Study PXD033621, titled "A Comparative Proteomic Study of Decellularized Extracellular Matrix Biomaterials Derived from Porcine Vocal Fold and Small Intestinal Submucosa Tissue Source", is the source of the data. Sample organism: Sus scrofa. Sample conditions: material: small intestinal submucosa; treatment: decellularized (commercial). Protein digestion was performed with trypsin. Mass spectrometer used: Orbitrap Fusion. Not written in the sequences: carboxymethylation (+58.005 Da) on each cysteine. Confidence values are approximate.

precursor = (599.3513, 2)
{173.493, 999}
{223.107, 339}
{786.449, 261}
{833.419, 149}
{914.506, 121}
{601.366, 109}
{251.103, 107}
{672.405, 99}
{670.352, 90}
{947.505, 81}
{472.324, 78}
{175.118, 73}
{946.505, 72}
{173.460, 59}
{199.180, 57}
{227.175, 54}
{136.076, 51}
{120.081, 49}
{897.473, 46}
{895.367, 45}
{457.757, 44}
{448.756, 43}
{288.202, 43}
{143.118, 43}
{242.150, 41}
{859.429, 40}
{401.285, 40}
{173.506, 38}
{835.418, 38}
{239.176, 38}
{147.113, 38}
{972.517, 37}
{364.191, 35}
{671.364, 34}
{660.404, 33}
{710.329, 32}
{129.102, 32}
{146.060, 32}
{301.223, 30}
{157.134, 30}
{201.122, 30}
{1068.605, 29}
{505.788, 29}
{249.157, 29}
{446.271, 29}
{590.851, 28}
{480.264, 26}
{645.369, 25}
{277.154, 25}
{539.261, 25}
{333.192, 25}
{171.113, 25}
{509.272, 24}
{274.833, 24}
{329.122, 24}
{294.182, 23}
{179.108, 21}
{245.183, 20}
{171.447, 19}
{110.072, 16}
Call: LGLQNAEALLR 0.99
Theoretical neutral mass: 1196.6877 Da
Share of listed intensity explained: 26%
Bonds covered: 9 of 10
Measured neutral mass: 1196.688 Da
Stretches of unproven order: L1-G2
Ions assigned:
175.12 y1
288.20 y2
401.29 y3
472.32 y4
601.37 y5
672.41 y6
786.45 y7
914.51 y8
457.76 y8(2+)
171.11 b2
897.47 y8-NH3
448.76 y8-H2O(2+)
505.79 y9-NH3(2+)
509.27 b5-NH3
143.12 a2